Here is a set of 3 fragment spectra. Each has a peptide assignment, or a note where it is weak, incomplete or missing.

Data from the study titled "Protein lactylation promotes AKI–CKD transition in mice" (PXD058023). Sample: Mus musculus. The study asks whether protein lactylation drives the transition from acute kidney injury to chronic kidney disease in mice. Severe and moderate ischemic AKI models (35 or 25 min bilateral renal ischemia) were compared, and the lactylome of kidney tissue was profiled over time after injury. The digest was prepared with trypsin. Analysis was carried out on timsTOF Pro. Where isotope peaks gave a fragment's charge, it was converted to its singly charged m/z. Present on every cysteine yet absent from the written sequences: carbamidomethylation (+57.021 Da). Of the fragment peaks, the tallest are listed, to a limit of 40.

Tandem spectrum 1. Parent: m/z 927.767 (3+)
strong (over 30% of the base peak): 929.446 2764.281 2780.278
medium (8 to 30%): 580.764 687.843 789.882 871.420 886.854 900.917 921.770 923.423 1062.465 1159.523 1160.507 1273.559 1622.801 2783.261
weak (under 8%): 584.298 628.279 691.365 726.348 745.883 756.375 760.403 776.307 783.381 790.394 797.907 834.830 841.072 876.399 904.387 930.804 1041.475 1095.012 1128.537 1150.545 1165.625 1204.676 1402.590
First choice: unknown

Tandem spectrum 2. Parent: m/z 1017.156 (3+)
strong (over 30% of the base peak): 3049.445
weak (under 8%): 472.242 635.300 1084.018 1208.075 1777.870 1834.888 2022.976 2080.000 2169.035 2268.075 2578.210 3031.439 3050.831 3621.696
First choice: ESAAIYFTSGTSGPPK[hydroxyisobutyryl]MAEHSHCSLGIK
Estimated confidence: very weak, 30%
Peak assignments:
b5 472.242
b6 635.300
y20 2+ 1084.018
y22 2+ 1208.075
y15 1777.870
y16 1834.888
y18 2022.976
y19 2080.000
y21 2268.075
y23 2578.210
prec 3049.445

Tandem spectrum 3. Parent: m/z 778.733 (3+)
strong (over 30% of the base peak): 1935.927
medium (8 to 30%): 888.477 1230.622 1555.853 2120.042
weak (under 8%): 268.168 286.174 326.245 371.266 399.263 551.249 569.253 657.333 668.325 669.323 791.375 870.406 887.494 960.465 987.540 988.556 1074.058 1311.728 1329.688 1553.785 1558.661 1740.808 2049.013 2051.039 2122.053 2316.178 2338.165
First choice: LTAIPVSAFCDSK[Lactyl]SKPHFEK
Estimated confidence: very weak, 20%
Could also be: LTAIPVSAFCDSKSK[Lactyl]PHFEK (very weak, 15%)
Peak assignments under the best match:
b3-H2O 268.168
b3 286.174
a4 371.266
b4 399.263
y5 657.333
y12 2+ 791.375
y14 2+ 870.406
y16 1935.927
y17 2049.013
y18 2120.042